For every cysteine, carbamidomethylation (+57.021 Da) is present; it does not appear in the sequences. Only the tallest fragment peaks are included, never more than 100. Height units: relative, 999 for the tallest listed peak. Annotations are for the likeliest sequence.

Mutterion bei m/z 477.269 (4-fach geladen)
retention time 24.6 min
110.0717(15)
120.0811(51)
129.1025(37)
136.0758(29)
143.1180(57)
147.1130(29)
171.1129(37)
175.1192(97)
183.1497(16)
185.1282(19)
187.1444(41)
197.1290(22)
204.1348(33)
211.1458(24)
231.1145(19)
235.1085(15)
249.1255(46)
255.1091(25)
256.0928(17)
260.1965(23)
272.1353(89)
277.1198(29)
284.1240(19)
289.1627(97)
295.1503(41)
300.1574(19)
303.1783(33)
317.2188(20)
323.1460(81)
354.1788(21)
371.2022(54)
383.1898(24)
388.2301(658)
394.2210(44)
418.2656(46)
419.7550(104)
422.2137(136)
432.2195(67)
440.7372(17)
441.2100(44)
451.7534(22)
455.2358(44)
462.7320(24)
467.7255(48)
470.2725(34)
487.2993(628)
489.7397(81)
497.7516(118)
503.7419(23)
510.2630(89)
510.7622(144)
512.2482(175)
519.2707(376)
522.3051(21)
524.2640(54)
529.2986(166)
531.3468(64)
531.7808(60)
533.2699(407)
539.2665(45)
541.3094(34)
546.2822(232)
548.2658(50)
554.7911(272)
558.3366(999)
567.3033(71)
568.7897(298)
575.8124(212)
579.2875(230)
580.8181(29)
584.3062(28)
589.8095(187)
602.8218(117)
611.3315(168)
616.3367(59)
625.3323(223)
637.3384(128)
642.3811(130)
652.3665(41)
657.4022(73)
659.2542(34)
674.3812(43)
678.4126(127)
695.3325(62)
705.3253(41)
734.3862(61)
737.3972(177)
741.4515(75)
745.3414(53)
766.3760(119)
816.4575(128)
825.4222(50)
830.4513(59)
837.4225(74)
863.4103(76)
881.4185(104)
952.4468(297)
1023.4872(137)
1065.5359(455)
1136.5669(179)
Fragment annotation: {"immonium H": 110.0717, "internal AV-CO": 143.1180, "internal AV": 171.1129, "y1+": 175.1192, "internal AL": 185.1282, "y2-NH3+": 272.1353, "y2+": 289.1627, "a4+": 295.1503, "internal DAL": 300.1574, "b4+": 323.1460, "y3-NH3+": 371.2022, "y3+": 388.2301, "a5+": 394.2210, "b5+": 422.2137, "b9++": 441.2100, "b10-H2O++": 467.7255, "y4-NH3+": 470.2725, "y4+": 487.2993, "b11-H2O++": 524.2640, "b11++": 533.2699, "y5-NH3+": 541.3094, "y5+": 558.3366, "b12++": 589.8095, "b13++": 625.3323, "b7+": 637.3384, "y6+": 657.4022, "b8+": 766.3760, "b9-H2O+": 863.4103, "b9+": 881.4185, "b10+": 952.4468, "b11+": 1065.5359}
Putative peptide: AGGHVSKEDALLAVAVVNR - 0.99
PTMs: none; Calculated mass: 1905.0432 Da; Bond coverage: 14 of 18; Protein: Alpha-glucan water dikinase phosphohistidine-like domain-containing protein (PPAR00522_LOCUS11336, A0A7S0UXT4); Observed mass: 1905.047 Da; Stretches of unproven order: A1-H4, S6-K7
Likely co-fragmented peptide: EFVFEAGR, 2+, precursor 477.74. Ions: b2+ 277.1198, y3+ 303.1783, y4+ 432.2195, y5+ 579.2875, y7+ 825.4222

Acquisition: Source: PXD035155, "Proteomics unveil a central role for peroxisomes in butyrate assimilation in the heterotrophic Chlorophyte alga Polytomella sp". This sample is of Polytomella sp. SAG 198.80 origin. Recorded for this sample: strain: SAG 198.80; material: cells; medium: HAP medium with acetate (1 gC/L); time: exponential growth phase. Peptides were generated by digestion with trypsin. Instrument | Q Exactive HF.